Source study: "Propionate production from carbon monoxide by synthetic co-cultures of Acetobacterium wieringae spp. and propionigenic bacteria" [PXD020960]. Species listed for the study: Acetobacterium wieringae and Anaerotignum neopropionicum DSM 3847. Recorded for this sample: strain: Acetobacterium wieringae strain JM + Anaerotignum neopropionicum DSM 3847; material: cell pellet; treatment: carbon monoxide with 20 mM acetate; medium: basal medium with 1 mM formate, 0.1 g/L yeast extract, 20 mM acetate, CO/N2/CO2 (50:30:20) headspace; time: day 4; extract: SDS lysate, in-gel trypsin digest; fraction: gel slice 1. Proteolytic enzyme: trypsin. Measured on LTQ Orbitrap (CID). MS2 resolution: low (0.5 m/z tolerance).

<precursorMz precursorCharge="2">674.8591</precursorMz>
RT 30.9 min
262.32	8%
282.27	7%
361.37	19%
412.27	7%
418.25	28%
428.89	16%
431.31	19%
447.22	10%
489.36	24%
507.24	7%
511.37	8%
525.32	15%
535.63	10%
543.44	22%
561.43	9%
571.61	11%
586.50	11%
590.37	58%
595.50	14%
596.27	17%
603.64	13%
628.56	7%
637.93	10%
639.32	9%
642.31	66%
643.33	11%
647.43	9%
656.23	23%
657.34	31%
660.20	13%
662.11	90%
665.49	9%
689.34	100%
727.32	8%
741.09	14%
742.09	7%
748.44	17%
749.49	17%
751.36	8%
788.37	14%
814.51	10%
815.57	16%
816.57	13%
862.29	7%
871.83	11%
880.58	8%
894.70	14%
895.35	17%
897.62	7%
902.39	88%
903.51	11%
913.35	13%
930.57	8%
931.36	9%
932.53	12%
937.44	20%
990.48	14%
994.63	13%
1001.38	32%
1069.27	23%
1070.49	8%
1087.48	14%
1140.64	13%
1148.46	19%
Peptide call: EAFVNVVTAGVDK
ID confidence: 0.99
Modified residues: none
Molecular formula: C60H97N15O20
Calculated mass: 1347.7034 Da
Share of listed intensity explained: 46%
Bonds covered: 10 of 12
Source protein: Copper amine oxidase-like N-terminal domain-containing protein (CLNEO_01590, A0A136WHZ4)
Precursor neutral mass: 1347.704 Da
Order taken from the database: E1-A2, D12-K13
Explained peaks:
m/z 262.32: y2
m/z 361.37: y3
m/z 418.25: y4
m/z 447.22: b4
m/z 489.36: y5
m/z 561.43: b5
m/z 590.37: y6
m/z 642.31: b6-H2O
m/z 643.33: b6-H2O isotope
m/z 660.20: b6
m/z 689.34: y7
m/z 788.37: y8
m/z 902.39: y9
m/z 903.51: y9 isotope
m/z 913.35: b9-H2O
m/z 931.36: b9
m/z 1001.38: y10
m/z 1087.48: b11
m/z 1148.46: y11